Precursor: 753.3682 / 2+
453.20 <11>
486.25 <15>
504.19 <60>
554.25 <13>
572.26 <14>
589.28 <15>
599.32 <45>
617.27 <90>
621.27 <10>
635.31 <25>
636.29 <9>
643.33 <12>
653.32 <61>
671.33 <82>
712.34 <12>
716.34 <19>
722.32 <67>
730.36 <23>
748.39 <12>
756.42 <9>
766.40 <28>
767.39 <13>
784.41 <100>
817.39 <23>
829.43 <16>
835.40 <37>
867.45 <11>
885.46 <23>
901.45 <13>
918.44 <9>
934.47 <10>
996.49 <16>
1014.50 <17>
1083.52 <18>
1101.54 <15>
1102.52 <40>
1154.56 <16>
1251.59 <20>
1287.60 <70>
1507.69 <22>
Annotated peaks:
b5-H2O: 453.20
internal-PSTTV: 486.25
b6-H2O: 554.25
b6: 572.26
y6: 621.27
a7: 643.33
b7-H2O: 653.32
b7: 671.33
y7: 722.32
a8: 756.42
b8-H2O: 766.40
b8-NH3: 767.39
b8: 784.41
y8-H2O: 817.39
y8: 835.40
b9-H2O: 867.45
b9: 885.46
y9: 934.47
b10-H2O: 996.49
b10: 1014.50
b11-H2O: 1083.52
b11: 1101.54
b12-H2O: 1154.56
b13: 1287.60
Assignment: ANPSTTVITESADIS (0.99)
Molecular formula: C62H104N16O27
Calculated mass: 1504.7257 Da
Precursor error: -2.5 ppm
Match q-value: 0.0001
From protein: NAD(P)-binding protein (PDIGIT_LOCUS2719, A0A9W4XR56)
Residues: 88-102
Species: Periconia digitata
Precursor neutral mass: 1504.722 Da
Order taken from the database: A1-T6, A12-D13, I14-S15

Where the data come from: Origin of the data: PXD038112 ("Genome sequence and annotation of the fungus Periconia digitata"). The sample analysed here came from Periconia digitata. Recorded for this sample: strain: Y3 (CNCM I-4278); material: mycelium. The peptides come from proteins digested with trypsin. The peptides were measured on timsTOF Pro.